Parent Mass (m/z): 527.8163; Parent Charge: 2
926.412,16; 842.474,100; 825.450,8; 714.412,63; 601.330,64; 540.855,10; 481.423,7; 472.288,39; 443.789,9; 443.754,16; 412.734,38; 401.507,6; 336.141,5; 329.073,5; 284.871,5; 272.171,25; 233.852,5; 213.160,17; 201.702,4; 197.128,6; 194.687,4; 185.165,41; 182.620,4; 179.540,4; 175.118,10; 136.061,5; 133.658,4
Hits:
#1 LVQIESLPR, very high
Formula: C47H83N13O14
Theoretical neutral mass: 1053.6182 Da
Error: -0.2 ppm
Intensity explained: 78%
Bonds covered: 6 of 8
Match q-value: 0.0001
Interpreted peaks: y(1)+ 175.118 | a(2)+ 185.165 | b(2)+ 213.160 | y(2)+ 272.171 | y(7)-H2O++ 412.734 | y(4)+ 472.288 | y(5)+ 601.330 | y(6)+ 714.412 | y(7)-NH3+ 825.450 | y(7)+ 842.474

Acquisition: This sample is of Arabidopsis thaliana origin. Co-immunoprecipitation with anti-YFP beads coupled to shotgun proteomics was used to identify proteins bound to the plastid protein MKIP1 in Arabidopsis lines expressing MKIP1-YFP, with untransformed wild-type (Col-0) plants as controls. Three independent experiments with multiple replicate plants were analysed separately. For digestion, trypsin was used. Instrument for these spectra: Q Exactive. Charge deconvolution was applied to those fragments whose charge was readable.